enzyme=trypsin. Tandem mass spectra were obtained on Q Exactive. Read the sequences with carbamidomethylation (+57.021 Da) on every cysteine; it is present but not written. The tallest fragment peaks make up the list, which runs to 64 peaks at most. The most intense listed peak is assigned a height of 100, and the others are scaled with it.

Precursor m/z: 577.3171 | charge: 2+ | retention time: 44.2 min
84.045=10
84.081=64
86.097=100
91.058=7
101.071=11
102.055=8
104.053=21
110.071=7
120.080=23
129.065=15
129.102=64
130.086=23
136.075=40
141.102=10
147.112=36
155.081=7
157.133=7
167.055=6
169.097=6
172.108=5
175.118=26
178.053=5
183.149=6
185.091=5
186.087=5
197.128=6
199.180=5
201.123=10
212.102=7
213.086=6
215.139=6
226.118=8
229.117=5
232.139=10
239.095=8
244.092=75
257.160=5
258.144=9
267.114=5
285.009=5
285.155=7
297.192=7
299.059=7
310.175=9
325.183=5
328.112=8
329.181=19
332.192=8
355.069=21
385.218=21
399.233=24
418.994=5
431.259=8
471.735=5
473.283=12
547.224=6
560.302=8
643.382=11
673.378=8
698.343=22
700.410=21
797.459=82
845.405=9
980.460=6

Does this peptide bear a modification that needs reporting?
Modifications to report: none.

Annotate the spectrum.
175.12  y1
473.28  y5
643.38  y7
700.41  y8
797.46  y9
399.23  y9(2+)
129.07  b2
244.09  b3
257.16  y2-NH3
385.22  y4-NH3
101.07  a2
212.10  internal-PGG
325.18  internal-LPGG
86.10  imm(L/I)

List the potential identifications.
AGDLPGGIAAGVR (0.99)

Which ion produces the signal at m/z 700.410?
m/z 700.410 is y8: the last 8 residues (GGIAAGVR), charge 1+.

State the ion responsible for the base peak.
At m/z 86.097 the ion is imm(L/I), which denotes the immonium ion of leucine or isoleucine.